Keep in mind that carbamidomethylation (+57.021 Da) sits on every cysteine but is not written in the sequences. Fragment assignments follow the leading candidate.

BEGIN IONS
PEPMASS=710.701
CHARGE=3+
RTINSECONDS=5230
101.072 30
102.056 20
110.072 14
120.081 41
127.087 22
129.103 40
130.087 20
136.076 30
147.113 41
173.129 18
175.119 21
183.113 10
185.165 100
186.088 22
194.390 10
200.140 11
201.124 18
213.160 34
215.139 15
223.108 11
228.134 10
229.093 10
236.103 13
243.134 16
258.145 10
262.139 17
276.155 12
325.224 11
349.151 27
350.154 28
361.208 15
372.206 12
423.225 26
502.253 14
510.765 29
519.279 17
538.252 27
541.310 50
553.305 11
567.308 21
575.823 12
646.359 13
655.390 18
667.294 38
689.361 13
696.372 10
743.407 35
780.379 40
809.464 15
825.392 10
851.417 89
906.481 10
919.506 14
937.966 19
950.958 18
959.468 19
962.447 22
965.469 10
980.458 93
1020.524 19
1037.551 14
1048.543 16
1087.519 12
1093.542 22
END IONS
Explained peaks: 147.113 (y1 +K); 276.155 (y2 +E); 423.225 (y3 +F); 538.252 (y4 +D); 667.294 (y5 +E); 780.379 (y6 +L); 851.417 (y7 +A); 980.458 (y8 +E); 1093.542 (y9 +L); 959.468 (y16++); 213.160 (b2 +LV); 541.310 (b5 +GRD); 809.464 (b7 +PK(carb)); 1037.551 (b9 +NN); 519.279 (b9++); 575.823 (b10++ +L); 129.103 (y1-H2O); 130.087 (y1-NH3); 258.145 (y2-H2O); 962.447 (y8-H2O); 950.958 (y16-NH3++); 906.481 (b8-NH3); 1020.524 (b9-NH3); 510.765 (b9-NH3++); 567.308 (b10-NH3++); 185.165 (a2); 200.140 (int NL-CO); 215.139 (int LE-CO); 228.134 (int NL); 229.093 (int NN); 243.134 (int LE); 102.056 (Imm-E); 120.081 (Imm-F)
Candidate peptides:
* LVGRDPK(carb)NNLEALEDFEK	60%
* (carb)-LVGRDPKNNLEALEDFEK	35%
Taxon: Homo sapiens

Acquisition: Species sampled: Homo sapiens. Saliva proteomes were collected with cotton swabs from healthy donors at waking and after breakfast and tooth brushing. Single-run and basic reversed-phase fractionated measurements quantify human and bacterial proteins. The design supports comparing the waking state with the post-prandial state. Sample details: material: saliva; clinical group: healthy; fraction: 5. Protease used: trypsin. Fragmentation was done with HCD.